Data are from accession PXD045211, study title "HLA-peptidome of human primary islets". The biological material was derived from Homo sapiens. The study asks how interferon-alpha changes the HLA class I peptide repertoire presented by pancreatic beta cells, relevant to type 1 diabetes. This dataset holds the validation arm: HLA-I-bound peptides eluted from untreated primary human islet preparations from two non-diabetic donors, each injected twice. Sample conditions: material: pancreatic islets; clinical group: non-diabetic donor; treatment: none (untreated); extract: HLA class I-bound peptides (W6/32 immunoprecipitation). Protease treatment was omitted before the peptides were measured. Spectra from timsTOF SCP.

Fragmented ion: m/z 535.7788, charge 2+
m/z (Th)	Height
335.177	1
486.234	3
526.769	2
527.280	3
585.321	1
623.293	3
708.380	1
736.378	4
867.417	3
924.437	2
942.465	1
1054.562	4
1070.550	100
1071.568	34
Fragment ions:
y3 +MGK	335.18
y5 +HL	585.32
b4	486.23
b5 +H	623.29
b6 +L	736.38
b7 +M	867.42
b8 +G	924.44
a6	708.38
precursor-H2O++	526.77
precursor	1070.55
precursor iso1	1071.57
Top candidate: RVDDHLMGK (prob. 90%)
PTMs: none
Chemical formula: C44H75N15O14S
Mass error: +8.6 ppm
Matched intensity: 95%
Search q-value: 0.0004
Order not fixed by the main ion series: R1-D4